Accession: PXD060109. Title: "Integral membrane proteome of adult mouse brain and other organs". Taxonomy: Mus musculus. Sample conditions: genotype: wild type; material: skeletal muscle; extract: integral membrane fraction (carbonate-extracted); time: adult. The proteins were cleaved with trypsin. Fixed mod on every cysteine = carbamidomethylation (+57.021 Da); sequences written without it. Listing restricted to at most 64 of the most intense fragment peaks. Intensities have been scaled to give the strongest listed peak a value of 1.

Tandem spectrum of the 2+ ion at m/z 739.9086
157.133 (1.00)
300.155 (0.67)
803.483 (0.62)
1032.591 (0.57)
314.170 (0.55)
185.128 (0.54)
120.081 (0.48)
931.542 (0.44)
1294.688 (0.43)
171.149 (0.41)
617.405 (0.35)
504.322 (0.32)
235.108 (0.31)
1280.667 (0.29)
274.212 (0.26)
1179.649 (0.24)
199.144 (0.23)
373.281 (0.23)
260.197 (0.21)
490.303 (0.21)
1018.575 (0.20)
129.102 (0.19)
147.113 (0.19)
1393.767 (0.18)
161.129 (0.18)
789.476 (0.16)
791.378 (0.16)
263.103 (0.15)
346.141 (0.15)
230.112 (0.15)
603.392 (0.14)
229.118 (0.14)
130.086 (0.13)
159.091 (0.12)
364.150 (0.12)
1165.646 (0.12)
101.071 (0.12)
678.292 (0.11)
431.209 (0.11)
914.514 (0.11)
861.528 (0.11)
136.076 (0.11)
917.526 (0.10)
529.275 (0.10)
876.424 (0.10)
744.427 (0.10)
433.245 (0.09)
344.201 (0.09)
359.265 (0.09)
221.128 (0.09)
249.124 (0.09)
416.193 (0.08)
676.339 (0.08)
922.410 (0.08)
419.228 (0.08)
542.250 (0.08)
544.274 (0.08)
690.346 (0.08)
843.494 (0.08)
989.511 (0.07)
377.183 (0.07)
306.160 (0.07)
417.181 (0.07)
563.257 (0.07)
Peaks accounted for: no ion series assigned
First choice: unassigned